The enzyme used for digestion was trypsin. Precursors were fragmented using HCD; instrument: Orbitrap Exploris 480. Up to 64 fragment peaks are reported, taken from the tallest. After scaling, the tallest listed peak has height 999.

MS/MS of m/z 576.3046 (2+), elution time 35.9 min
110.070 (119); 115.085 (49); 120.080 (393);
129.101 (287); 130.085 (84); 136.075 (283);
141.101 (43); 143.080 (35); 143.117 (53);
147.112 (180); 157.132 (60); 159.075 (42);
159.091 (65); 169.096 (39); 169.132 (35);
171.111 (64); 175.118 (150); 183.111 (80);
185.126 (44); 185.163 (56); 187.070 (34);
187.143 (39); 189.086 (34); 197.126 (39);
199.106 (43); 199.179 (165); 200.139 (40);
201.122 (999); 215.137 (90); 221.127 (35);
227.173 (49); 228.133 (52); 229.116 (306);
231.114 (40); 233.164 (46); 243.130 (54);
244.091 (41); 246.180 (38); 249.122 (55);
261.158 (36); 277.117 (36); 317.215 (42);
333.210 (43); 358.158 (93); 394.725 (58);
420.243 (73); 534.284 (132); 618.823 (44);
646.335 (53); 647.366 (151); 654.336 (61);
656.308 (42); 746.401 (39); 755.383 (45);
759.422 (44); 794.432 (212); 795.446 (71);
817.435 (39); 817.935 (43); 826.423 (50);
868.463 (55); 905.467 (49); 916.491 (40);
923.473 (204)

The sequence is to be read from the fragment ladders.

Charge 2+ and m/z 576.3046 put the neutral mass of the precursor at 1150.595 Da.

With water plus a proton (19.018) as the starting point, the y ladder from the C-terminus reads:
y1 147.112: +128.094 = K
y2 246.180: +99.068 = V
y3 333.210: +87.030 = S
y4 420.243: +87.033 = S
y5 534.284: +114.041 = N
y6 647.366: +113.082 = L/I
y7 794.432: +147.066 = F
y8 923.473: +129.041 = E
From the final y ion to the full peptide (MH+): 228.13 = maybe D + L/I, or E + V; order not shown

In the b series, reading runs from the N-terminus and begins at a proton (1.007):
b2 229.116: +228.109 = maybe D + L/I, or E + V, or M + P; order not shown
b3 358.158: +129.042 = E

Combined: [228.109 Da]EFLNSSVK. These steps give only the mass of each gap. L = Leu or Ile.

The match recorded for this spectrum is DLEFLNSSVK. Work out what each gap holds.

228.109 Da is DL, whose residues add up to 228.111.
The whole peptide comes to 1150.587 Da, against 1150.595 measured.

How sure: very likely
Peak assignments: 147.112 (y1 +K) | 246.180 (y2 +V) | 333.210 (y3 +S) | 420.243 (y4 +S) | 534.284 (y5 +N) | 647.366 (y6 +L) | 794.432 (y7 +F) | 923.473 (y8 +E) | 229.116 (b2 +DL) | 358.158 (b3 +E) | 129.101 (y1-H2O) | 130.085 (y1-NH3) | 905.467 (y8-H2O) | 201.122 (a2) | 200.139 (internal-LN-CO) | 215.137 (internal-LE-CO) | 228.133 (internal-LN) | 233.164 (internal-FL-CO) | 243.130 (internal-LE) | 249.122 (internal-EF-CO) | 261.158 (internal-FL) | 277.117 (internal-EF) | 120.080 (Imm-F)